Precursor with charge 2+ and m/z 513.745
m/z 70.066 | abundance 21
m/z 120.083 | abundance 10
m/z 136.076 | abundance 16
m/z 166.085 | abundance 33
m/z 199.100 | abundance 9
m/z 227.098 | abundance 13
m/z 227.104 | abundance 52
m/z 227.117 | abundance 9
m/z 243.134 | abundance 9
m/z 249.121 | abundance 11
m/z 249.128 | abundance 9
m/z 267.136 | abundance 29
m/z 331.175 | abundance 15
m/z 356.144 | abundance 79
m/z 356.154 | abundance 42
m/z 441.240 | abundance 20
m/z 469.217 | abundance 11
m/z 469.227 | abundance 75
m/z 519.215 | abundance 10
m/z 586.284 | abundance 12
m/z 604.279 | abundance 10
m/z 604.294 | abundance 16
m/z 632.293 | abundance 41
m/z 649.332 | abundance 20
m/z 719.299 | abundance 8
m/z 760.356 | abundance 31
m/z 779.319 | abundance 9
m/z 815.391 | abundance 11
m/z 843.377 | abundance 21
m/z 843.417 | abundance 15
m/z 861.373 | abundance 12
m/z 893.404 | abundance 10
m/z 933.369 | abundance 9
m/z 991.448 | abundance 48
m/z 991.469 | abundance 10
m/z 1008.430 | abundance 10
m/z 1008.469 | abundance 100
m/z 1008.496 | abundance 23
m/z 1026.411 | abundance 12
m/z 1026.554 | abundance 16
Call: PEELYQTF
Chance of being right: 0.99
Alternative assignments: none
PTMs: none
Elemental formula: C48H67N9O16
Bond coverage: 6 of 7
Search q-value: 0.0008
Organism: Homo sapiens
Residues the ladder does not order: P1-E2
Identified fragments: {"Imm-P": 70.066, "Imm-F": 120.083, "Imm-Y": 136.076, "y1": 166.085, "b2": 227.104, "EL internal": 243.134, "y2-H2O": 249.121, "y2": 267.136, "b3": 356.144, "b4": 469.227, "a5": 604.294, "b5": 632.293, "b6": 760.356, "b7-H2O": 843.377}

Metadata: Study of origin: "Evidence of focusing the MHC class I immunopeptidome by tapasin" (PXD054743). In terms of species, the sample is from Homo sapiens. The sample: strain: LCL 721.220; material: B-lymphoblast cell line; genotype: HLA-B*44:05 with tapasin; extract: MHC class I immunoaffinity purified peptides, acid eluted; fraction: 4. The analysis was done without digesting the sample with a protease. Measurements were performed with TripleTOF 5600 as the instrument.